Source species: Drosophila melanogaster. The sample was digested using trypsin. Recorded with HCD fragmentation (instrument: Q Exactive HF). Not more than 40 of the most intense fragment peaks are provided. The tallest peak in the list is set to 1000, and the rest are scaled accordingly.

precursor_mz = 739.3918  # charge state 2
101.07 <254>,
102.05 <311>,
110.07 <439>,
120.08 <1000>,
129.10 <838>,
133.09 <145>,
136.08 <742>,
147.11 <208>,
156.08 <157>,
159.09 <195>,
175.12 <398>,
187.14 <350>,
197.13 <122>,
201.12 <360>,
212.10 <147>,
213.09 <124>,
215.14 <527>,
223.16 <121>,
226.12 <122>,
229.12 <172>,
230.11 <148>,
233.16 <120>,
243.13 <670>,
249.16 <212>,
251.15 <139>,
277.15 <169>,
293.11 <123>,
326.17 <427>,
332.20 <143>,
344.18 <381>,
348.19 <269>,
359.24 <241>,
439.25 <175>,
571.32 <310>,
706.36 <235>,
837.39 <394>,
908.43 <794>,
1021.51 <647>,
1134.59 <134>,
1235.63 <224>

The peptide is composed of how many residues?
Its length is 13 residues.

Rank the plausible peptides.
* LETIIAMTMDALR [very high, 99%]

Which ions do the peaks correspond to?
102.05 imm(E), 175.12 y1, 215.14 a2, 243.13 b2, 326.17 b3-H2O, 344.18 b3, 359.24 y3, 439.25 b4-H2O, 706.36 y6, 837.39 y7, 908.43 y8, 1021.51 y9, 1134.59 y10, 1235.63 y11